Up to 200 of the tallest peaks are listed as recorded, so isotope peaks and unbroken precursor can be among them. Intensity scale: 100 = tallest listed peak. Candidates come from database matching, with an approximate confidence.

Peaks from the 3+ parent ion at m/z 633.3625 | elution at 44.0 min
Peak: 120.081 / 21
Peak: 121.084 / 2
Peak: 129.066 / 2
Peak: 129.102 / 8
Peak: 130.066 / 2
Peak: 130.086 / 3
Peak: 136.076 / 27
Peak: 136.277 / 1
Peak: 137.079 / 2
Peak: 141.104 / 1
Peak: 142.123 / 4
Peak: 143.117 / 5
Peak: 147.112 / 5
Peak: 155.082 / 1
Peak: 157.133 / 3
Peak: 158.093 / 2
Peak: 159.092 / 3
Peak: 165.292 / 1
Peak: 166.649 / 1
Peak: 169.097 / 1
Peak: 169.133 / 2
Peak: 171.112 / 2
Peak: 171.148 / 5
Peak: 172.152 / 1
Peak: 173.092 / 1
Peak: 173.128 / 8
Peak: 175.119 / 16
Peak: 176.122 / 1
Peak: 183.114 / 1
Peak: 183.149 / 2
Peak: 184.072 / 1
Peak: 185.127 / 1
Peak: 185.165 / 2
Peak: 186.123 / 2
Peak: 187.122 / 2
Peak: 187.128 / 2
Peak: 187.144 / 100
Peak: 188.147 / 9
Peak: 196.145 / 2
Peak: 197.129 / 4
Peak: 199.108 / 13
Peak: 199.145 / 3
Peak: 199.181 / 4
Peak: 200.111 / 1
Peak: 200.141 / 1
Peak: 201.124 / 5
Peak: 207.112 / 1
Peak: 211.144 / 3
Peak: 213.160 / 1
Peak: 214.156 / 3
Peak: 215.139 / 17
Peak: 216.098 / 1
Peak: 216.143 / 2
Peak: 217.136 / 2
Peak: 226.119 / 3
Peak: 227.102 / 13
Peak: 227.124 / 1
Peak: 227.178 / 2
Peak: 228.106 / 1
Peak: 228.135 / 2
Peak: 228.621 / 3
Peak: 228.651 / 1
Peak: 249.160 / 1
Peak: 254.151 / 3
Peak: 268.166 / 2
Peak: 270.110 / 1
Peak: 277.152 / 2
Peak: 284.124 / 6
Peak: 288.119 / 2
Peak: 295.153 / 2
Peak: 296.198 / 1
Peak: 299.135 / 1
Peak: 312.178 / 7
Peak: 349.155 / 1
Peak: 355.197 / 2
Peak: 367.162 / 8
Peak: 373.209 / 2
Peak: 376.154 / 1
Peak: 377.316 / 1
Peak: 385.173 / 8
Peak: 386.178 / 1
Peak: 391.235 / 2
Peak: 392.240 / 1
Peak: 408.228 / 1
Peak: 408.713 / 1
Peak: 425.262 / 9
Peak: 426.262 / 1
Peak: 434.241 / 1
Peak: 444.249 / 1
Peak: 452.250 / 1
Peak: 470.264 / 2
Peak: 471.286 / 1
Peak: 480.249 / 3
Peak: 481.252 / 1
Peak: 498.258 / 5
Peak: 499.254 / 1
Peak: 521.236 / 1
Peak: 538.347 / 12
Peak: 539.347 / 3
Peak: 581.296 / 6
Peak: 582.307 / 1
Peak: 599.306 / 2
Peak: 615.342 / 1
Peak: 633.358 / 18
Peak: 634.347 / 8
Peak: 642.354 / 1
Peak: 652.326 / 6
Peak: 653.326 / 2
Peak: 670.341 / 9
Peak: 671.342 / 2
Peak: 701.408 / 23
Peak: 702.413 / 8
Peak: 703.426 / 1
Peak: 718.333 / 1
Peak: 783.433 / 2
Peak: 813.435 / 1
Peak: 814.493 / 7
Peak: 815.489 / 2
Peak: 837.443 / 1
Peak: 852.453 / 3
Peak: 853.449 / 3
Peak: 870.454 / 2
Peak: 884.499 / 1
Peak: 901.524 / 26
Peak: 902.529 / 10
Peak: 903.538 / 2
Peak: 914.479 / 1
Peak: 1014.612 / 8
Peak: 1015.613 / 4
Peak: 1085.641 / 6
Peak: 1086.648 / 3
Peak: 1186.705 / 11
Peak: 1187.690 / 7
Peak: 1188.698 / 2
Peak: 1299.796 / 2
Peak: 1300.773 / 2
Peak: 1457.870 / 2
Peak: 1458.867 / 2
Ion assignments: 175.119 [y1], 312.178 [y2], 425.262 [y3], 538.347 [y4], 701.408 [y5], 814.493 [y6], 901.524 [y7], 1014.612 [y8], 1085.641 [y9], 1186.705 [y10], 215.139 [b2], 498.258 [b5], 599.306 [b6], 813.435 [b8], 158.093 [y1-NH3], 295.153 [y2-NH3], 884.499 [y7-NH3], 197.129 [b2-H2O], 480.249 [b5-H2O], 581.296 [b6-H2O], 187.144 [a2], 470.264 [a5], 155.082 [int TA-H2O], 157.133 [int AI-CO], 173.092 [int TA], 173.128 [int IS-CO], 183.114 [int IS-H2O], 183.149 [int LP-CO], 185.127 [int AI], 199.108 [int PE-CO], 199.181 [int LI-CO], 201.124 [int IS], 211.144 [int LP], 227.102 [int PE], 227.178 [int LI], 270.110 [int EGT-H2O], 284.124 [int PEG], 288.119 [int EGT], 373.209 [int GTIT], 385.173 [int PEGT], 136.076 [immonium Y], 137.079 [immonium Y iso1], 176.122 [y1 iso1], 188.147 [a2 iso1], 200.111 [int PE-CO iso1], 216.143 [b2 iso1], 228.106 [int PE iso1], 386.178 [int PEGT iso1], 426.262 [y3 iso1], 481.252 [b5-H2O iso1], 539.347 [y4 iso1], 702.413 [y5 iso1], 815.489 [y6 iso1], 902.529 [y7 iso1], 903.538 [y7 iso2], 1015.613 [y8 iso1], 1086.648 [y9 iso1]
Match: TLPEGTITAISIYLIHR (0.99)
Calculated mass: 1897.0673 Da
Mass error: -0.9 ppm
Share of listed intensity explained: 66%
Bond coverage: 13 of 16
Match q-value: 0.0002
From protein: Cytochrome P450, family 4, subfamily B, polypeptide 7 (CYP4A22, A0A8V0ZTD0)
Location: 399-415
Species: Gallus gallus
Measured neutral mass: 1897.066 Da
Order taken from the database: T1-L2, P3-G5

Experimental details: Source species: Gallus gallus. The sample: material: enrichment culture cell pellet from caecal digesta; treatment: 13C-labelled myo-inositol, 1 mM; dose: 1 mM; time: 8 hour incubation; medium: anaerobic minimal medium, 39 °C. Proteins were proteolysed with trypsin. MS/MS on Q Exactive HF, fragmentation by HCD.